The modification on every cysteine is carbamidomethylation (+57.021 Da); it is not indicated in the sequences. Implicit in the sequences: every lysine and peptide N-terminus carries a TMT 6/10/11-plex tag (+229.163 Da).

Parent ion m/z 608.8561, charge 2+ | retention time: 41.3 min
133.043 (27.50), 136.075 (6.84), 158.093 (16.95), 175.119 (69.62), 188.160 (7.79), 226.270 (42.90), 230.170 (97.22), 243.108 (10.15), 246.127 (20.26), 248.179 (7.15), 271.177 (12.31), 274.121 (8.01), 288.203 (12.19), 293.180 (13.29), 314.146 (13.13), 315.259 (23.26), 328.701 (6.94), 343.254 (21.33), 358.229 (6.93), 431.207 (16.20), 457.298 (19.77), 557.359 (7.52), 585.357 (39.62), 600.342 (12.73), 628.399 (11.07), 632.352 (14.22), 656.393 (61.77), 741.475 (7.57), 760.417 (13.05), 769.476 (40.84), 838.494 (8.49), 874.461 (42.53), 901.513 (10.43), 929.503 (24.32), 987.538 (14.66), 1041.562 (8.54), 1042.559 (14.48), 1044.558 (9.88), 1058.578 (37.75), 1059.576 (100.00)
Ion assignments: y1 175.12, y2 288.20, y5 632.35, y6 760.42, y7 874.46, b1 343.25, b2 457.30, b3 585.36, b4 656.39, b5 769.48, b6 929.50, y1-17 158.09, y2-17 271.18, y3-17 431.21, a1 315.26, a3 557.36, a4 628.40, a6 901.51, prec-17(2+) 600.34, int NQ 243.11, int LC-28 246.13, int LC 274.12, int NQA 314.15, imm(C(cam)) 133.04, whole tag 230.17
Leading candidate: LNQALCLR (confident)
Modified residues: only the fixed ones
Mass error: +1.3 ppm
Bonds covered: 7 of 7
Precursor neutral mass: 1215.698 Da

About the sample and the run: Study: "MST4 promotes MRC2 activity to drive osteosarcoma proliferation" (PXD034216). The biological material was derived from Homo sapiens. Sample details: strain: SaOS-2; material: osteosarcoma cells; tmt mix: MST4 overexpression and empty vector control, three replicates each. The protease here was trypsin. The fragmentation method was HCD, and the measurements were made on Orbitrap Fusion.